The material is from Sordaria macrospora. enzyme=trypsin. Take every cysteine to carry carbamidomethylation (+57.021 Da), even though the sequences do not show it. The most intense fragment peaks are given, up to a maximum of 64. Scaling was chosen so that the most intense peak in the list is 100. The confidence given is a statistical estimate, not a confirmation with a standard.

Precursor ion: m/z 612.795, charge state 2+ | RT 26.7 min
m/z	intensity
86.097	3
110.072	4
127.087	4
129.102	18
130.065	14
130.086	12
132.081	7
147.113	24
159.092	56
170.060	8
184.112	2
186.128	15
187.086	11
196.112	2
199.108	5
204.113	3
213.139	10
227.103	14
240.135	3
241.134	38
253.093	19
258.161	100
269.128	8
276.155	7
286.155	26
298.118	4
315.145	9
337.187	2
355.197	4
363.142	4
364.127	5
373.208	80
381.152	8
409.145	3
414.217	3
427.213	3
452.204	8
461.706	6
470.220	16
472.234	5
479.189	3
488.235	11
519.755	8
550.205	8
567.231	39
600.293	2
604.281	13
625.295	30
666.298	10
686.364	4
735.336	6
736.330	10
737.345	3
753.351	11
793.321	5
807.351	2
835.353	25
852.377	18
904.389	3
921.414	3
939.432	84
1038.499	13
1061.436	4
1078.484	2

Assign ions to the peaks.
- y1, 147.113
- y2, 276.155
- y3, 373.208
- y4, 488.235
- y5, 625.295
- y6, 753.351
- y7, 939.432
- y7²⁺, 470.220
- y8, 1038.499
- y8²⁺, 519.755
- b2, 286.155
- b3, 472.234
- b4, 600.293
- b5, 737.345
- b6, 852.377
- b8, 1078.484
- y1-H2O, 129.102
- y1-NH3, 130.086
- y3-H2O, 355.197
- y6-H2O, 735.336
- y6-NH3, 736.330
- y7-H2O, 921.414
- y7-NH3²⁺, 461.706
- b6-NH3, 835.353
- a2, 258.161
- parent-NH3²⁺, 604.281
- PE-CO internal, 199.108
- PE internal, 227.103
- HD internal, 253.093
- WQ internal, 315.145
- QHD internal, 381.152
- VWQ internal, 414.217
- WQH internal, 452.204
- HDPE internal, 479.189
- WQHD internal, 567.231
- imm H, 110.072
- imm W, 159.092

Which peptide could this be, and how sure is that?
WVWQHDPEK (confidence 0.99)

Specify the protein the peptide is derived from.
Uncharacterized protein (SMACR_07760, A0A8S8ZPT6), residues 425 to 433.